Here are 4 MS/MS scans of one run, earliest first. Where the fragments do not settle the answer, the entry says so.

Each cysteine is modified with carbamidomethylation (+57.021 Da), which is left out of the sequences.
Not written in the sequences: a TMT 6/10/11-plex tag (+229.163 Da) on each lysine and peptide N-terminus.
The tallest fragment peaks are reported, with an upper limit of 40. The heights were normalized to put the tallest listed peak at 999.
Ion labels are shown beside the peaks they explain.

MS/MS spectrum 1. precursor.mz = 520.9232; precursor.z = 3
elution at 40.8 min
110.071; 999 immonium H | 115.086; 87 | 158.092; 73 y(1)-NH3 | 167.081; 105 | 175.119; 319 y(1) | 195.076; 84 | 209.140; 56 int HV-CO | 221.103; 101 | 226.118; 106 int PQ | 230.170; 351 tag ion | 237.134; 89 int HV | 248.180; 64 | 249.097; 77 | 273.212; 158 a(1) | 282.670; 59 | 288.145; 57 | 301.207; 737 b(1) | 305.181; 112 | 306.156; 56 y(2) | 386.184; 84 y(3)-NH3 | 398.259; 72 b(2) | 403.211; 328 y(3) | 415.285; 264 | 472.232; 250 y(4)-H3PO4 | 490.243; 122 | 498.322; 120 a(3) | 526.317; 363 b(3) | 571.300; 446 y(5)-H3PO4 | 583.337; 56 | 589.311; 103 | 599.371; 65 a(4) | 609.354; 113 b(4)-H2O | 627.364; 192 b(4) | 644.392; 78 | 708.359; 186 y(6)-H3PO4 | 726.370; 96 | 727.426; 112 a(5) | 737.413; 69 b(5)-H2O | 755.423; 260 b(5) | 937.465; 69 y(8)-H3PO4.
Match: APQTQHVS[Phospho]PMR [99%]

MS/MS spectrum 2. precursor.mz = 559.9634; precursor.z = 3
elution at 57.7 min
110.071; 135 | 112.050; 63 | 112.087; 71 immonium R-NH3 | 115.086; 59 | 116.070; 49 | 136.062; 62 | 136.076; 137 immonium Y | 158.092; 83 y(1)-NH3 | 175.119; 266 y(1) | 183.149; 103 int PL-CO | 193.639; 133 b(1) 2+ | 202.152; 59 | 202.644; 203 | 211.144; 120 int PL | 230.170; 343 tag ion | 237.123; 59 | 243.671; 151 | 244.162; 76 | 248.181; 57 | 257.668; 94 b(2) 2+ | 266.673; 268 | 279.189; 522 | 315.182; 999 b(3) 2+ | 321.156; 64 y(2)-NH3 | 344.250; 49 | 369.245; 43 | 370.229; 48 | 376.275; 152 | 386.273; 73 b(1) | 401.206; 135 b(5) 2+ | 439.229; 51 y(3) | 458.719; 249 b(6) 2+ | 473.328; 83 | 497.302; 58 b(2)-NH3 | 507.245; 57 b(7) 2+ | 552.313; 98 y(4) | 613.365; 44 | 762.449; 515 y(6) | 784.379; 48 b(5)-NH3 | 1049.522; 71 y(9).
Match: RQN[Deamidated]GDDPLLTYR [99%]

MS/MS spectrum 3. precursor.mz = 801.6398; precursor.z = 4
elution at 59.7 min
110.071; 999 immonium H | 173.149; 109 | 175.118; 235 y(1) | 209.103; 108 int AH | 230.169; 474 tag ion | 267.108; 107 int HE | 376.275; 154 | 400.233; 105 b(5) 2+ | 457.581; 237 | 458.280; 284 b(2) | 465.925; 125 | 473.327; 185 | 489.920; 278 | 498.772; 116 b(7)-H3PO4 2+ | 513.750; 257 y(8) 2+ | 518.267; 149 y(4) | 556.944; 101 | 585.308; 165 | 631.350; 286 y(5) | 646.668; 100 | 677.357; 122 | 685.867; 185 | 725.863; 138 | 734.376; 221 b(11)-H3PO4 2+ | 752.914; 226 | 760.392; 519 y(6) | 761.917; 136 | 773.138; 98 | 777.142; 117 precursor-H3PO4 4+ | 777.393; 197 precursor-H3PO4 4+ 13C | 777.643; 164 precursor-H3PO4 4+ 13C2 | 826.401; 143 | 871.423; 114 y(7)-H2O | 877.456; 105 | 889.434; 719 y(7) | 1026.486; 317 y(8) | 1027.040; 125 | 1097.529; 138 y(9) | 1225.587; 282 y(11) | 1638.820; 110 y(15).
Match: LDNARQS[Phospho]AERN[Deamidated]SNLVGAAHEELQQSR [45%] or LDNARQS[Phospho]AERNSNLVGAAHEELQQSR via the M+1 peak [30%] or LDNARQSAERNS[Phospho]NLVGAAHEELQQSR via the M+1 peak [10%]

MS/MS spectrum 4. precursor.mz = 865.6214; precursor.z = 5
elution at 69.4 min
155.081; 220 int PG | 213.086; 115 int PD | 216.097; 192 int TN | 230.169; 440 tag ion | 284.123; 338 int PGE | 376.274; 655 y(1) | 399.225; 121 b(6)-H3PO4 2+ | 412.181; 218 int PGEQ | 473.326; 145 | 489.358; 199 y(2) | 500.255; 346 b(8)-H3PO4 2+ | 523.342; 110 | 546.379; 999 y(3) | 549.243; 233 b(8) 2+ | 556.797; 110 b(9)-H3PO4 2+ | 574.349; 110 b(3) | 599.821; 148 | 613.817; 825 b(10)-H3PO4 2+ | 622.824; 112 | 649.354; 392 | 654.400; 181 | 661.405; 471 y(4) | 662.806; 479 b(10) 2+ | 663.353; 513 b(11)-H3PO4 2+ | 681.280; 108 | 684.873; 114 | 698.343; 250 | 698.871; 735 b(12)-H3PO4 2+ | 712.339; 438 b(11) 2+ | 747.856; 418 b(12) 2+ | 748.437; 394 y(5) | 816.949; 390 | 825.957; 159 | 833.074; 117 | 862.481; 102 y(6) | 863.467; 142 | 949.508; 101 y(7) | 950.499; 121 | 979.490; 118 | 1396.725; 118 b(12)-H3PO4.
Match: STRPGS[Phospho]SDINVAPGEQGPDQEETNTLVANTSNSN[Deamidated]GLK [90%]

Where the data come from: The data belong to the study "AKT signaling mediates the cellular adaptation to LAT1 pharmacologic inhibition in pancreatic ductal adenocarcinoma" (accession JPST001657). Sample from Homo sapiens. Cleavage enzyme: trypsin. MS used: Q Exactive.